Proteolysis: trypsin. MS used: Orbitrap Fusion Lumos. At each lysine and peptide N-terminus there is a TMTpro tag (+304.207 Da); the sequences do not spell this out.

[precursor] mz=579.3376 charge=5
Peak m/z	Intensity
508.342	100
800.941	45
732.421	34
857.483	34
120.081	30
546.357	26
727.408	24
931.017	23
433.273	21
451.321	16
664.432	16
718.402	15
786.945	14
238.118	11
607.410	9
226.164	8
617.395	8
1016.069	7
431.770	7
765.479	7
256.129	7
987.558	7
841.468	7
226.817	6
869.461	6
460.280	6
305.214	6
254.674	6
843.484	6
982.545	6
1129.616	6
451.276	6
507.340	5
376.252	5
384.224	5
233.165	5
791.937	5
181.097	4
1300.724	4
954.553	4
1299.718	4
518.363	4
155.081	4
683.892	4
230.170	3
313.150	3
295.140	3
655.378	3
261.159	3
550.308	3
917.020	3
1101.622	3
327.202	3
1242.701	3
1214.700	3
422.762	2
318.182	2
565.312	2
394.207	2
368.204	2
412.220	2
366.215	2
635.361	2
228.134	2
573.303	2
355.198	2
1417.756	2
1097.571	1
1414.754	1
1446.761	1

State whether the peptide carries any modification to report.
No, there is none to report.

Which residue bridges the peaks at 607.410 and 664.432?
A residue mass of 57.021, that of glycine (G), matches the observed gap of 57.022.

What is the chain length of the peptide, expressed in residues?
It has 23 residues.

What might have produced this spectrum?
{"AGLADPNRPIGSFLFLGPTGVGK": "99%"}

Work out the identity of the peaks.
120.081: immonium F, 155.081: int. GP, 226.164: y1++, 233.165: int. FL-CO, 238.118: int. GPT-H2O, 254.674: y2++, 256.129: int. GPT, 261.159: int. FL, 305.214: whole tag, 313.150: int. GPTG, 318.182: int. FLG, 355.198: int. PIGS, 368.204: int. PNR, 376.252: b1, 412.220: int. PTGVG, 422.762: y6-H2O++, 431.770: y6++, 433.273: b2, 451.276: y7-H2O++, 451.321: y1, 460.280: y7++, 508.342: y2, 518.363: a3, 546.357: b3, 550.308: b8++, 607.410: y3, 617.395: b4, 635.361: int. PNRPIG, 655.378: b10++, 664.432: y4, 683.892: b11++, 718.402: b12-H2O++, 727.408: b12++, 732.421: b5, 765.479: y5, 791.937: b13-H2O++, 800.941: b13++, 857.483: b14++, 931.017: b15++, 987.558: b16++, 1016.069: b17++